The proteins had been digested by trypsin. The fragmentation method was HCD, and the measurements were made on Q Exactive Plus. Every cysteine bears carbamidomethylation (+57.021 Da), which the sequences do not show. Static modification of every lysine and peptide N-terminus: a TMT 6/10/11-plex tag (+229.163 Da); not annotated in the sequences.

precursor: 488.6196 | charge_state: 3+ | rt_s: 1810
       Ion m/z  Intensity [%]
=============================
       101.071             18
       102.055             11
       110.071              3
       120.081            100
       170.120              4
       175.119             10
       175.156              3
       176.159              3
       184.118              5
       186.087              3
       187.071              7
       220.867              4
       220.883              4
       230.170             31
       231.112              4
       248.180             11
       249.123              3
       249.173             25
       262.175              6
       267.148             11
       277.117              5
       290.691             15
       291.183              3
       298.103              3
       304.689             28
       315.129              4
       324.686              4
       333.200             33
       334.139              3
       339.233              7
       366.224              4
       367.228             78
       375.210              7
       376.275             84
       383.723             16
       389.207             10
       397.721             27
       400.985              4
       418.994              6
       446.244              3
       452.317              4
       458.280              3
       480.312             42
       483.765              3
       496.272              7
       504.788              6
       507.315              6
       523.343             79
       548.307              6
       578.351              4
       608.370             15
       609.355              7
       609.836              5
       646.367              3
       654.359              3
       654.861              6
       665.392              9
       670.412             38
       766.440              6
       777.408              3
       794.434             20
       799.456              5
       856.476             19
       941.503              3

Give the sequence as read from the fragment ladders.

Since the precursor at m/z 488.6196 has charge 3+, its neutral mass is 1462.837 Da.

Reading from the C-terminal end, the y series starts at water plus a proton (19.018):
y1 376.275: +357.257 = K(+229.16)
y2 523.343: +147.068 = F
y3 670.412: +147.069 = F
y4 799.456: +129.044 = E
y5 856.476: +57.020 = G
From the last y ion to the intact peptide (MH+): 607.37 = a gap that this step does not resolve

In the b series, reading runs from the N-terminus and begins at a proton (1.007):
b1 367.228: +366.221 = H with the terminal +229.16
b2 480.312: +113.084 = L/I
b3 608.370: +128.058 = Q
b4 665.392: +57.022 = G
b5 794.434: +129.042 = E
b6 941.503: +147.069 = F
Spacing between the final b ion and MH+ minus water: 504.33 = a gap that could be F + K(+229.16)

Result: HLQGEFFK, 1462.834 Da (calculated). Caveat: nothing in these steps tells L from I.

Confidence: near certain, 99%
Peak identities: y1 at 376.275; y2 at 523.343; y2++ at 262.175; y3 at 670.412; y4 at 799.456; y5 at 856.476; b1 at 367.228; b1++ at 184.118; b2 at 480.312; b3 at 608.370; b3++ at 304.689; b4 at 665.392; b4++ at 333.200; b5 at 794.434; b5++ at 397.721; b6 at 941.503; y6-H2O++ at 483.765; b4-NH3++ at 324.686; b5-NH3 at 777.408; b5-NH3++ at 389.207; a1 at 339.233; a2 at 452.317; a5 at 766.440; internal QG at 186.087; internal GE at 187.071; internal EF-CO at 249.123; internal EF at 277.117; internal QGE at 315.129; internal GEF at 334.139; imm. Q at 101.071; imm. E at 102.055; imm. H at 110.071; imm. F at 120.081; cleaved tag at 230.170